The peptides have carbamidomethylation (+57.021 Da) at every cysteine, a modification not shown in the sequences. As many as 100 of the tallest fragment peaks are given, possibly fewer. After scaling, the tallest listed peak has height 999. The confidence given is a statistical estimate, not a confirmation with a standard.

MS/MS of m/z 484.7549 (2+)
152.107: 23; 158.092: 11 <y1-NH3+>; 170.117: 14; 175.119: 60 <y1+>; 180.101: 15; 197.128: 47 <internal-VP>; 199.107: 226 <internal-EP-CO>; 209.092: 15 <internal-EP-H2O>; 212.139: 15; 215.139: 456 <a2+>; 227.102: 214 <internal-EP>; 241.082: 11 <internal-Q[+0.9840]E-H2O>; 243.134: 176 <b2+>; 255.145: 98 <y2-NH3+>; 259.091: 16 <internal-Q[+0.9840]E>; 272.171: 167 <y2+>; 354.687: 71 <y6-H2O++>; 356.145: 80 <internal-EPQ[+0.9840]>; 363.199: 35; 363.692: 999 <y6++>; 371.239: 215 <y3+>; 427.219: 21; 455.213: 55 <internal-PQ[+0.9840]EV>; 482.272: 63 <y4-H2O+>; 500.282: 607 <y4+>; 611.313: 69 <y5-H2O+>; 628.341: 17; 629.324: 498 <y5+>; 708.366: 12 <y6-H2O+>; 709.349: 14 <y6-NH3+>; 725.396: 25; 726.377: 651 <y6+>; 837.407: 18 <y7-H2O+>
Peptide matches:
#1 LEPQ[+0.9840]EVPR (prob. 99%)
Chemical formula: C42H69N11O15
Calculated monoisotopic mass: 967.4975 Da
Mass error: -2.3 ppm
Backbone bonds with an ion: 6 of 7
Source protein: NF-kappa-B inhibitor alpha (NFKBIA, P25963)

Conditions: Sample from Homo sapiens. Protein digestion was performed with trypsin. Fragmentation by HCD.